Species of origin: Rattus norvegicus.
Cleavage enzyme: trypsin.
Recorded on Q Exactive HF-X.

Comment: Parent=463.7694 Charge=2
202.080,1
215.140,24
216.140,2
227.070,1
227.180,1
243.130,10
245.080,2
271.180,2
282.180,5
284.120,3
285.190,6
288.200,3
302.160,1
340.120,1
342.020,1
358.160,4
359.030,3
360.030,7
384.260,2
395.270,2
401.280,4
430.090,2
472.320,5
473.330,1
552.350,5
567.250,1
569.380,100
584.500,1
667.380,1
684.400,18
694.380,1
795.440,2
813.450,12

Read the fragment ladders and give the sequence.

Since the precursor at m/z 463.7694 has charge 2+, its neutral mass is 925.524 Da.

With water plus a proton (19.018) as the starting point, the y ladder from the C-terminus reads:
y2 288.200: +269.182 = a gap that fits L/I + R (order open)
y3 401.280: +113.080 = L/I
y4 472.320: +71.040 = A
y5 569.380: +97.060 = P
y6 684.400: +115.020 = D
y7 813.450: +129.050 = E
Mass difference, last y ion to MH+: 113.08 = L/I

For the b series, read from the N-terminus and start from a proton (1.007):
b2 243.130: +242.123 = a gap that fits E + L/I, or K + N (order open)
b3 358.160: +115.030 = D

These singly charged ions give only part of the sequence: LEDPAL<gap 269.182>. Mass does not tell L from I, so L stands for either.

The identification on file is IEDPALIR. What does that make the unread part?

IR weighs 269.185, for the gap of 269.182.
Peptide mass: 925.523 Da (calculated).

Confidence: 0.99
Fragment assignments: [(215.140, "a2"), (243.130, "b2"), (271.180, "y2-NH3"), (282.180, "int. PAL"), (284.120, "int. DPA"), (285.190, "y5++"), (288.200, "y2"), (358.160, "b3"), (384.260, "y3-NH3"), (401.280, "y3"), (472.320, "y4"), (552.350, "y5-NH3"), (569.380, "y5"), (667.380, "y6-NH3"), (684.400, "y6"), (795.440, "y7-H2O"), (813.450, "y7")]